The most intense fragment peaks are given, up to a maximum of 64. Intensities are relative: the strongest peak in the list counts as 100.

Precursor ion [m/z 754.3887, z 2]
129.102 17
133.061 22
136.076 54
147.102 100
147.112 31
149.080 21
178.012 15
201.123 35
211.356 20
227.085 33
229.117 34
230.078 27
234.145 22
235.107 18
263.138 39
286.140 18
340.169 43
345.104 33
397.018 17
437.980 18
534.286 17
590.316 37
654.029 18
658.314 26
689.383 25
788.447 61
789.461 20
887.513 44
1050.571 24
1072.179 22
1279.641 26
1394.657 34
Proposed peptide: IDGGDYVVVTNVEK
Match probability: 0.99
Formula: C66H106N16O24
Error: +4.1 ppm
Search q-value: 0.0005
Observed mass: 1506.763 Da
Specificity: one end was not made by the enzyme
Matched peaks: [(147.112, "y1"), (590.316, "y5"), (689.383, "y6"), (788.447, "y7"), (887.513, "y8"), (1050.571, "y9"), (1279.641, "y12"), (1394.657, "y13"), (229.117, "b2"), (286.140, "b3"), (129.102, "y1-H2O"), (201.123, "a2"), (230.078, "int DGG"), (263.138, "int YV"), (345.104, "int DGGD"), (136.076, "Y immonium")]

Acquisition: Proteolytic enzyme: trypsin. MS instrument: Q Exactive HF | fragmentation: HCD.